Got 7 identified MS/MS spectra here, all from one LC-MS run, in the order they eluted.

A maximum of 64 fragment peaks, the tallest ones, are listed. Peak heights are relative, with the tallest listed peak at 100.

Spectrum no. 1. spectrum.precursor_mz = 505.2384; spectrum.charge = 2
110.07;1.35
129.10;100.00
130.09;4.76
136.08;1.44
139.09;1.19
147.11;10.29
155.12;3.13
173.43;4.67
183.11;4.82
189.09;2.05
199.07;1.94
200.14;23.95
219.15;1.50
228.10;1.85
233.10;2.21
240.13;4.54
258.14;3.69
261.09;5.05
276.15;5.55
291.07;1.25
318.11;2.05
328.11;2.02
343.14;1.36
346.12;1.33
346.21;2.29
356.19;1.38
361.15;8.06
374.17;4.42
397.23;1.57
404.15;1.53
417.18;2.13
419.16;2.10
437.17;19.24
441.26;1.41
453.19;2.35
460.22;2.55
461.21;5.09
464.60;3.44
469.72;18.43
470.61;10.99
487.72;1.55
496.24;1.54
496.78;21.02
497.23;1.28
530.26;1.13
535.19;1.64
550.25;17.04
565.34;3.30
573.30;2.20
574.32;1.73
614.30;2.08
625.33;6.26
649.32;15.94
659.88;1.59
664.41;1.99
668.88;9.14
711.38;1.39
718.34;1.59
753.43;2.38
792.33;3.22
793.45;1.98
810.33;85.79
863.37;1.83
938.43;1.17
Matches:
1. AKC[+58.0055]VIC[+58.0055]EK (prob. 0.90)
Labelled peaks:
- 129.10: y_1-H2O
- 130.09: y_1-NH3
- 147.11: y_1
- 183.11: b_2-NH3
- 200.14: b_2
- 233.10: C[+58.0055]V-CO internal
- 258.14: y_2-H2O
- 261.09: C[+58.0055]V internal
- 276.15: y_2
- 291.07: C[+58.0055]E internal
- 343.14: b_3-H2O
- 361.15: b_3
- 374.17: C[+58.0055]VI internal
- 404.15: IC[+58.0055]E internal
- 419.16: y_3-H2O
- 437.17: y_3
- 460.22: b_4
- 461.21: y_7-NH3²⁺
- 469.72: y_7²⁺
- 535.19: C[+58.0055]VIC[+58.0055] internal
- 550.25: y_4
- 573.30: b_5
- 649.32: y_5
- 792.33: y_6-H2O
- 810.33: y_6
- 863.37: b_7
- 938.43: y_7

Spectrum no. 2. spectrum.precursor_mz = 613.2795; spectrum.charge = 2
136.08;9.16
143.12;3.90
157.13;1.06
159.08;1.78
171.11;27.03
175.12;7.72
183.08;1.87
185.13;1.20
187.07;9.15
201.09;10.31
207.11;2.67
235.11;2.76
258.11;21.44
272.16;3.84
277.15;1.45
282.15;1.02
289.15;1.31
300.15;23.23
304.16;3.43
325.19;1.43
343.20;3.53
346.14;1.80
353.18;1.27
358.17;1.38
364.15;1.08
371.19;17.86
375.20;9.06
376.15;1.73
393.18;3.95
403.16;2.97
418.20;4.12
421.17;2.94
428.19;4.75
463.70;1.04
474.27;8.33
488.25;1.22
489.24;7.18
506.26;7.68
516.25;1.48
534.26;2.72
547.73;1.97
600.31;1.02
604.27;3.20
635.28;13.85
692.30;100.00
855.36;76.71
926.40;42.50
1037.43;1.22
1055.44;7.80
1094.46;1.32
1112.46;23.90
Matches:
1. LGEAYGC[+58.0055]VAER (prob. 0.90)
Labelled peaks:
- 136.08: imm Y
- 143.12: a_2
- 159.08: GE-CO internal
- 171.11: b_2
- 175.12: y_1
- 183.08: EA-H2O internal
- 187.07: GE internal
- 201.09: EA internal
- 207.11: AY-CO internal
- 235.11: AY internal
- 258.11: GEA internal
- 272.16: a_3
- 282.15: b_3-H2O
- 300.15: b_3
- 304.16: y_2
- 343.20: a_4
- 346.14: EAY-H2O internal
- 353.18: b_4-H2O
- 358.17: y_3-NH3
- 364.15: EAY internal
- 371.19: b_4
- 375.20: y_3
- 421.17: GEAY internal
- 428.19: y_7²⁺
- 463.70: y_8²⁺
- 474.27: y_4
- 506.26: a_5
- 516.25: b_5-H2O
- 534.26: b_5
- 547.73: y_10-H2O²⁺
- 604.27: prec-H2O²⁺
- 635.28: y_5
- 692.30: y_6
- 855.36: y_7
- 926.40: y_8
- 1037.43: y_9-H2O
- 1055.44: y_9
- 1094.46: y_10-H2O
- 1112.46: y_10

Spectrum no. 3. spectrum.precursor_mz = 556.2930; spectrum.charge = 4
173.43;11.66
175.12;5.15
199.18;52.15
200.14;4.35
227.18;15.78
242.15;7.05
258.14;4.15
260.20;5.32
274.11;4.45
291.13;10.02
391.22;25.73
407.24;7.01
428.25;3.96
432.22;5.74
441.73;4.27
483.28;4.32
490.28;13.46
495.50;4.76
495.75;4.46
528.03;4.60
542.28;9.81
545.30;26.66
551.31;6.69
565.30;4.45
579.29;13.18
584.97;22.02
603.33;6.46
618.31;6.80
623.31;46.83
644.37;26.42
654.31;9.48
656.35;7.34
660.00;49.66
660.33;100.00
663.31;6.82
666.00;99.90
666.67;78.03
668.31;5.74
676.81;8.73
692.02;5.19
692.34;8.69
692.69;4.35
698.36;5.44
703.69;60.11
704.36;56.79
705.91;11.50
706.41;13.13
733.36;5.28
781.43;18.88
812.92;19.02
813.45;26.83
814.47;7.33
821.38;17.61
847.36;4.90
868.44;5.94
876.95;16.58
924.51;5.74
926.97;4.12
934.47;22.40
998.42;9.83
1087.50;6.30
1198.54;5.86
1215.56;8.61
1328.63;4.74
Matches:
1. ILQDQGSTREEAIHVLQER (prob. 0.99)
Calculated mass: 2221.1451 Da; Precursor mass error: -1.0 ppm; Bond coverage: 11 of 18; Residues the ladder does not order: G6-E11, A12-I13, Q17-E18
Labelled peaks:
- 175.12: y_1
- 199.18: a_2
- 227.18: b_2
- 242.15: LQ internal
- 391.22: y_6²⁺
- 432.22: y_3
- 483.28: y_8²⁺
- 542.28: y_14³⁺
- 545.30: y_4
- 584.97: y_15³⁺
- 623.31: y_16³⁺
- 644.37: y_5
- 666.00: y_17³⁺
- 703.69: y_18³⁺
- 781.43: y_6
- 812.92: y_14²⁺
- 868.44: y_15-NH3²⁺
- 876.95: y_15²⁺
- 934.47: y_16²⁺

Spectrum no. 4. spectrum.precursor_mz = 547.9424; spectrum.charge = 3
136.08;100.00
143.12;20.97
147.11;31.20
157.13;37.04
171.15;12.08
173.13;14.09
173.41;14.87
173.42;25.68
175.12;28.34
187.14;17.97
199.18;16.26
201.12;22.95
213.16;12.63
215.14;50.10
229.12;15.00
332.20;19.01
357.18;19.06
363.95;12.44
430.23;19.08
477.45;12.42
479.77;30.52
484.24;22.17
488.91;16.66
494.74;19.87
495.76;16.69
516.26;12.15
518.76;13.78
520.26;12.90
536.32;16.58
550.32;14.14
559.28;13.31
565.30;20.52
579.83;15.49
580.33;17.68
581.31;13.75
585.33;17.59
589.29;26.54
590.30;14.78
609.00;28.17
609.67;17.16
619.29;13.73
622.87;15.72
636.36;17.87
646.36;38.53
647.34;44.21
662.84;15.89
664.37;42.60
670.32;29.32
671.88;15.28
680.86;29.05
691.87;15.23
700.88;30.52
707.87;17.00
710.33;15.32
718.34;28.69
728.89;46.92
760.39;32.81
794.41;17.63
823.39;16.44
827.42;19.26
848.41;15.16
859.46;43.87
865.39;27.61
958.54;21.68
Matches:
1. LDGKGFETFVTDGQK (prob. 0.90)
Calculated mass: 1640.8046 Da; Precursor mass error: +0.5 ppm; Bond coverage: 5 of 14; Residues the ladder does not order: L1-D2, G3-T8, V10-D12, G13-Q14
Labelled peaks:
- 147.11: y_1
- 201.12: a_2
- 229.12: b_2
- 332.20: y_3
- 589.29: b_11-H2O²⁺
- 647.34: y_6
- 794.41: y_7
- 848.41: b_8

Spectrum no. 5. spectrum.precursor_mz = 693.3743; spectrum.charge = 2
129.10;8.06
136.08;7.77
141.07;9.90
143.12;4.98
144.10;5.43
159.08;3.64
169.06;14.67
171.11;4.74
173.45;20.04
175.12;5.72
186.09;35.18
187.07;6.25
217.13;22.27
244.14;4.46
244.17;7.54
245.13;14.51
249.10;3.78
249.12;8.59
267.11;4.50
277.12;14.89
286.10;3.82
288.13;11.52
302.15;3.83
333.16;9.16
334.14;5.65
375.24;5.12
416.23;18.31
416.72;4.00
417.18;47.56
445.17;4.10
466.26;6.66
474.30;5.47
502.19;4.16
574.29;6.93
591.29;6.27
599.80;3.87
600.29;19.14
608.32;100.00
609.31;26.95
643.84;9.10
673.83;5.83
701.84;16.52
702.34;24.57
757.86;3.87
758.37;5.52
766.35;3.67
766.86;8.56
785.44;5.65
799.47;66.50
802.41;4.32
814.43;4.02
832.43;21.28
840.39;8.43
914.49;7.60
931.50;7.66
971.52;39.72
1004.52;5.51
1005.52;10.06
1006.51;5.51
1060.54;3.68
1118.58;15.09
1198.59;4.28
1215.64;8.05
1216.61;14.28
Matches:
1. VAPFGDPVEVTVR (prob. 0.99)
Calculated mass: 1384.7351 Da; Precursor mass error: -0.7 ppm; Bond coverage: 9 of 12; Residues the ladder does not order: P7-E9, T11-V12
Labelled peaks:
- 143.12: a_2
- 171.11: b_2
- 175.12: y_1
- 302.15: PFG internal
- 375.24: y_3
- 417.18: PFGD internal
- 474.30: y_4
- 608.32: y_11²⁺
- 643.84: y_12²⁺
- 799.47: y_7
- 914.49: y_8
- 971.52: y_9
- 1118.58: y_10
- 1215.64: y_11

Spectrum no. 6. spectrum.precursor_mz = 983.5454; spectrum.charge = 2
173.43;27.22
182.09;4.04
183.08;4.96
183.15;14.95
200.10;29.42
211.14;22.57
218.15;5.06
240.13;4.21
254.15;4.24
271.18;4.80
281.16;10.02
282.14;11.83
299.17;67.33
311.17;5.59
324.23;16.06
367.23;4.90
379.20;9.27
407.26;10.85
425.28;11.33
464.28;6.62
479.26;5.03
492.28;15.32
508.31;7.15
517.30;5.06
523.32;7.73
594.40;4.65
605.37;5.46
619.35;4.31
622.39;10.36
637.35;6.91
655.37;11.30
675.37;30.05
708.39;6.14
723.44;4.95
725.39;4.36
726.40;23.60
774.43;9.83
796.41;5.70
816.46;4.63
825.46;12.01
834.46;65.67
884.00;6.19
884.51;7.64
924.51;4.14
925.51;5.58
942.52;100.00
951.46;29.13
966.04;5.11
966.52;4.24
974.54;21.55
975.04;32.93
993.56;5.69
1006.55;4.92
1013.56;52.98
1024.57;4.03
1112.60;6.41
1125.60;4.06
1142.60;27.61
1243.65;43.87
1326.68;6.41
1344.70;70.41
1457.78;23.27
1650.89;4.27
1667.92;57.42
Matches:
1. QAVPLLTTEAPAVGTGIEAK (prob. 0.99)
Calculated mass: 1965.0783 Da; Precursor mass error: -1.0 ppm; Bond coverage: 12 of 19; Residues the ladder does not order: Q1-A2, P4-L5, P11-A12, G14-T15, G16-E18, A19-K20
Labelled peaks:
- 182.09: b_2-H2O
- 183.08: b_2-NH3
- 183.15: PL-CO internal
- 200.10: b_2
- 211.14: PL internal
- 218.15: y_2
- 240.13: APA internal
- 271.18: a_3
- 281.16: b_3-H2O
- 282.14: b_3-NH3
- 299.17: b_3
- 324.23: PLL internal
- 379.20: b_4-NH3
- 425.28: PLLT internal
- 492.28: b_5-NH3
- 517.30: y_5
- 605.37: b_6-NH3
- 622.39: b_6
- 655.37: PLLTTE internal
- 675.37: y_7
- 723.44: b_7
- 774.43: y_8
- 825.46: y_17-H2O²⁺
- 834.46: y_17²⁺
- 884.00: y_18²⁺
- 884.51: y_18²⁺ M+1
- 924.51: y_10-H2O
- 942.52: y_10
- 974.54: prec-H2O²⁺
- 975.04: prec-NH3²⁺
- 1006.55: b_10-H2O
- 1013.56: y_11
- 1024.57: b_10
- 1142.60: y_12
- 1243.65: y_13
- 1326.68: y_14-H2O
- 1344.70: y_14
- 1457.78: y_15
- 1650.89: y_17-NH3
- 1667.92: y_17

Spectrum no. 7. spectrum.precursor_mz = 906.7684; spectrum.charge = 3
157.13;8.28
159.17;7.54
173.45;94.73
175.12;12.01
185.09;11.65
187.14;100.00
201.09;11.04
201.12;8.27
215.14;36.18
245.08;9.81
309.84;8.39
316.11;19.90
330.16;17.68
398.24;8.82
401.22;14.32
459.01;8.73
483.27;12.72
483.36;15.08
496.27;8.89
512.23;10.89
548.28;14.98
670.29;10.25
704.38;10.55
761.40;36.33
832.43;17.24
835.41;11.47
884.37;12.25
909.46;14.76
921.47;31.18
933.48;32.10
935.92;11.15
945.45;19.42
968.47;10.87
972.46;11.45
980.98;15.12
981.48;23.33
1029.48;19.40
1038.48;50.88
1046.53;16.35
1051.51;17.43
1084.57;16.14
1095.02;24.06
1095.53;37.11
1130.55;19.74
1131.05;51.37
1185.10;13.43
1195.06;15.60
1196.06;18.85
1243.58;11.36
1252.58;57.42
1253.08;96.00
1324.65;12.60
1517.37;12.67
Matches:
1. TLDEALDALEADHDYLTAGGVFPER (prob. 0.99)
Calculated mass: 2717.2821 Da; Precursor mass error: +0.5 ppm; Bond coverage: 15 of 24; Residues the ladder does not order: T1-L2, L9-H13, D14-L16, G20-V21, P23-E24
Labelled peaks:
- 175.12: y_1
- 187.14: a_2
- 201.09: EA internal
- 215.14: b_2
- 245.08: DE internal
- 316.11: DEA internal
- 330.16: b_3
- 401.22: y_3
- 512.23: b_5-H2O
- 548.28: y_4
- 704.38: y_6
- 761.40: y_7
- 832.43: y_8
- 933.48: y_9
- 945.45: y_17²⁺
- 972.46: y_18-NH3²⁺
- 980.98: y_18²⁺
- 1029.48: y_19-H2O²⁺
- 1038.48: y_19²⁺
- 1095.02: y_20²⁺
- 1130.55: y_21²⁺
- 1131.05: y_21²⁺ M+1
- 1195.06: y_22²⁺
- 1243.58: y_23-H2O²⁺
- 1252.58: y_23²⁺
- 1253.08: y_23²⁺ M+1
- 1324.65: y_12

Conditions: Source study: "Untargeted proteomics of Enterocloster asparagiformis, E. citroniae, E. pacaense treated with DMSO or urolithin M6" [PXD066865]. Recorded for this sample: material: cell lysate; treatment: vehicle (DMSO); time: 4 h. The digest was prepared with trypsin. For these measurements the instrument was Orbitrap Fusion.